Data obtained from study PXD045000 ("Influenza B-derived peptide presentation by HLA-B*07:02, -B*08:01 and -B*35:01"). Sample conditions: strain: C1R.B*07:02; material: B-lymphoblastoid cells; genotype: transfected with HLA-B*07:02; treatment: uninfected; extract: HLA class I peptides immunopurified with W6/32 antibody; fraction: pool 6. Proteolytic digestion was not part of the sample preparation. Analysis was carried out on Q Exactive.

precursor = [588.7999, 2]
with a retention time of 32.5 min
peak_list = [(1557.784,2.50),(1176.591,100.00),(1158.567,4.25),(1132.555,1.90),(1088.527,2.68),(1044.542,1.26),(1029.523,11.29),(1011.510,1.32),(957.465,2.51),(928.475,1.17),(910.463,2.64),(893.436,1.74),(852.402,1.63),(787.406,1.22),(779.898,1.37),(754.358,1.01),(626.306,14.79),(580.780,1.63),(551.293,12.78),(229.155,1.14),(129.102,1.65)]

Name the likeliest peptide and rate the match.
APRWDQRTF 99%

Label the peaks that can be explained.
* 551.293 = y4
* 626.306 = b5
* 754.358 = b6
* 852.402 = y6
* 893.436 = b7-NH3
* 910.463 = b7
* 1011.510 = b8
* 1088.527 = y8-NH3
* 1176.591 = precursor

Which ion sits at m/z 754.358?
m/z 754.358 is b6: the first 6 residues (APRWDQ), charge 1+.